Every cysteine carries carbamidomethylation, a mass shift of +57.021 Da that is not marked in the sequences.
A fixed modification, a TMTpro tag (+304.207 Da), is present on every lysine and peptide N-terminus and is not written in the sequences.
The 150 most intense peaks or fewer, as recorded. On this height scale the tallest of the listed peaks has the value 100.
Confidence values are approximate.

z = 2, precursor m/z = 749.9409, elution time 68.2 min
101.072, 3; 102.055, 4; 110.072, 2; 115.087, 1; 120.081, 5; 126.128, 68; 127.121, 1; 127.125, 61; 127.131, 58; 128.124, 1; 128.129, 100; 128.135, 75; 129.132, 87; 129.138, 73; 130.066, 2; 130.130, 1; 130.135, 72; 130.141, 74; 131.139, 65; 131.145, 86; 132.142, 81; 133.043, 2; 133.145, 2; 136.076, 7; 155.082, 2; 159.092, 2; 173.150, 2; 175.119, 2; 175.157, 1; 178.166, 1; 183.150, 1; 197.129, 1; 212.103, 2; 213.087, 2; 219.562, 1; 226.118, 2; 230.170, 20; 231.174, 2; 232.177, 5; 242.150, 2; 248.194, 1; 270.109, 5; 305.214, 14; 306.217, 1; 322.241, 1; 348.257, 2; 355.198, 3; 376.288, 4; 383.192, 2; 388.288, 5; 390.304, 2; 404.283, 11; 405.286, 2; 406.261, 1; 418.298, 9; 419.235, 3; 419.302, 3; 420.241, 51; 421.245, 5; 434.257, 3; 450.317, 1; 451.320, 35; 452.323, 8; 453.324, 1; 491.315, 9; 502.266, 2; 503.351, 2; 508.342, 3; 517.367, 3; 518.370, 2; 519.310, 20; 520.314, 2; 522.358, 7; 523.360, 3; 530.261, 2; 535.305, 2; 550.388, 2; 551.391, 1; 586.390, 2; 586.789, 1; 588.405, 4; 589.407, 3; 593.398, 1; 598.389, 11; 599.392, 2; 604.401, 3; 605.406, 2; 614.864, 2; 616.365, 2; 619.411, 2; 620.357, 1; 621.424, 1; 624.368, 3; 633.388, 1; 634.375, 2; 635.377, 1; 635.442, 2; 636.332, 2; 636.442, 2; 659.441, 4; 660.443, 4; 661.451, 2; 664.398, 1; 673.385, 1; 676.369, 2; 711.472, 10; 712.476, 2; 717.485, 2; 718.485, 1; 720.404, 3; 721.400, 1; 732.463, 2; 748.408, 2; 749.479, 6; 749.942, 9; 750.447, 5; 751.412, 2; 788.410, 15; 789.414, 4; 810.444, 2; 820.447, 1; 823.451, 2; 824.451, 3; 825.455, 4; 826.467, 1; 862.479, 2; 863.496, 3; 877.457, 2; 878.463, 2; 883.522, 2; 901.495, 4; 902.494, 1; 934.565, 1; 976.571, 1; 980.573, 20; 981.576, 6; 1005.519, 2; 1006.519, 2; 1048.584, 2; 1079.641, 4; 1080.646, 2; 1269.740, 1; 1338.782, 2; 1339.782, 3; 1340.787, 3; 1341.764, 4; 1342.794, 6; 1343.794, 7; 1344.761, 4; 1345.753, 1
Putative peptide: DVPGDIFK [confident]
Modified residues: only the fixed ones
Calculated monoisotopic mass: 1497.8688 Da
Precursor error: -1.1 ppm
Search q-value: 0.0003
Precursor neutral mass: 1497.867 Da
Peak labels: 451.32 [y1], 598.39 [y2], 711.47 [y3], 883.52 [y5], 980.57 [y6], 1079.64 [y7], 420.24 [b1], 519.31 [b2], 616.37 [b3], 673.39 [b4], 788.41 [b5], 901.50 [b6], 491.32 [a2], 749.94 [p 2+], 155.08 [int. PG], 197.13 [int. VP], 270.11 [int. PGD], 383.19 [int. PGDI], 530.26 [int. PGDIF], 120.08 [imm F], 305.21 [whole tag], 126.13 [tag reporter], 127.12 [tag reporter], 127.13 [tag reporter], 127.13 [tag reporter], 128.12 [tag reporter], 128.13 [tag reporter], 128.14 [tag reporter], 129.13 [tag reporter], 129.14 [tag reporter], 130.13 [tag reporter], 130.14 [tag reporter], 130.14 [tag reporter], 131.14 [tag reporter], 131.15 [tag reporter], 132.14 [tag reporter], 133.15 [tag reporter], 306.22 [whole tag M+1], 421.25 [b1 M+1], 452.32 [y1 M+1], 453.32 [y1 M+2], 520.31 [b2 M+1], 599.39 [y2 M+1], 712.48 [y3 M+1], 750.45 [p 2+ M+1], 789.41 [b5 M+1], 902.49 [b6 M+1], 981.58 [y6 M+1], 1080.65 [y7 M+1]

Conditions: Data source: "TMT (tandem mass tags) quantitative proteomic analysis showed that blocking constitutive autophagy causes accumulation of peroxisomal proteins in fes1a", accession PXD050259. Taxon: Arabidopsis thaliana. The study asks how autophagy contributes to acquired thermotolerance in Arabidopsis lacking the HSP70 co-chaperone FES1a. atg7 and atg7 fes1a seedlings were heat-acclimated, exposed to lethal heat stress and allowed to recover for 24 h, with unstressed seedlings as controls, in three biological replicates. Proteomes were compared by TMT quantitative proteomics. Experimental condition: material: seedlings; medium: MS solid medium. Enzymatic digestion was performed using trypsin. The measurements used Q Exactive HF as the mass spectrometer and HCD for fragmentation.